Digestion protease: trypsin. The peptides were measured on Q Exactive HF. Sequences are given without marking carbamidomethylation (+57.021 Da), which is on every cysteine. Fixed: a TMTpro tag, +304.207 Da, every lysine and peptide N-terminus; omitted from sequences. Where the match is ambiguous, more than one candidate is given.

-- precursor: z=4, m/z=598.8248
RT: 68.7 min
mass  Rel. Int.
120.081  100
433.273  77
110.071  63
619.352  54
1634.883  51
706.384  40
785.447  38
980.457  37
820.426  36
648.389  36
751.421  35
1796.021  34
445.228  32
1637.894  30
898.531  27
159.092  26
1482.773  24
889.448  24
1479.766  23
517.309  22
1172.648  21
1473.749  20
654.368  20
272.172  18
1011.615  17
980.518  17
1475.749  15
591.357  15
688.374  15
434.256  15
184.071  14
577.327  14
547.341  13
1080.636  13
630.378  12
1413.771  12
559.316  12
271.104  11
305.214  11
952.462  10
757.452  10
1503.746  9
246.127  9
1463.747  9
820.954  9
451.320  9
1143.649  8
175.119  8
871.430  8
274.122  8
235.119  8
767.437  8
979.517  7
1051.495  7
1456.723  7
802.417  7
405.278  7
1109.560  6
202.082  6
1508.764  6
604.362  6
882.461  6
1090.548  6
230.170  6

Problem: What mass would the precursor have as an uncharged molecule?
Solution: 2391.270 Da, found by subtracting 1.00728 from the m/z and multiplying the difference by 4.

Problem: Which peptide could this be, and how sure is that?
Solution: EITHLLCIEPMPHSAIAR
Match probability: 99%

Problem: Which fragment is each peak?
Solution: {"imm H": 110.071, "y1": 175.119, "whole tag": 305.214, "b1": 434.256, "y5": 517.309, "b2": 547.341, "b7-H2O(2+)": 577.327, "b3-H2O": 630.378, "b3": 648.389, "y6": 654.368, "y7": 751.421, "a4": 757.452, "b4-H2O": 767.437, "b4": 785.447, "y8": 882.461, "b5": 898.531, "y9": 979.517, "b6": 1011.615, "y10-H2O": 1090.548, "b9": 1413.771}